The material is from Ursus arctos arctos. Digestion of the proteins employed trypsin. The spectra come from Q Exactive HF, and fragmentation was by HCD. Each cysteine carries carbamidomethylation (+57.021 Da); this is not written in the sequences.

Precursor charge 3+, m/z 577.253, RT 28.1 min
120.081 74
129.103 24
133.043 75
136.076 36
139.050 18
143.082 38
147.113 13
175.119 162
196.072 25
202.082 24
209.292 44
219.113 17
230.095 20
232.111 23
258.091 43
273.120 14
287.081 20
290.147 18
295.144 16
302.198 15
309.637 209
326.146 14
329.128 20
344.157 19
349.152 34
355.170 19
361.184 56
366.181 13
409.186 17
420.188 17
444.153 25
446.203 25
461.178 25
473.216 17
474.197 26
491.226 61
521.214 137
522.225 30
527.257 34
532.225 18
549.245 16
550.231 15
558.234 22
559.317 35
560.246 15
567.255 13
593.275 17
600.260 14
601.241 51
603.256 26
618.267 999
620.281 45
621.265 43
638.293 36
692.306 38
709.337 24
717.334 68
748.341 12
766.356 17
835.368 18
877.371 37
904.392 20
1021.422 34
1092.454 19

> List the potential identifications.
AASNFFAGSCVPCADR (prob. 0.99)

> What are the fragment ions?
120.081: Imm-F, 133.043: Imm-C(cam), 143.082: b2, 175.119: y1, 202.082: internal SN, 219.113: internal FA, 230.095: internal PC-CO, 258.091: internal PC, 273.120: y2-NH3, 290.147: y2, 295.144: internal FF, 309.637: y5²⁺, 326.146: b4-H2O, 329.128: internal PCA, 344.157: b4, 349.152: internal SNF, 361.184: y3, 366.181: internal FFA, 409.186: internal NFF, 420.188: internal ASNF, 444.153: internal PCAD, 473.216: b5-H2O, 474.197: b5-NH3, 491.226: b5, 521.214: y4, 600.260: y5-H2O, 601.241: y5-NH3, 618.267: y5, 620.281: b6-H2O, 621.265: b6-NH3, 638.293: b6, 692.306: b7-NH3, 709.337: b7, 717.334: y6, 748.341: b8-H2O, 766.356: b8, 835.368: b9-H2O, 877.371: y7, 1021.422: y9, 1092.454: y10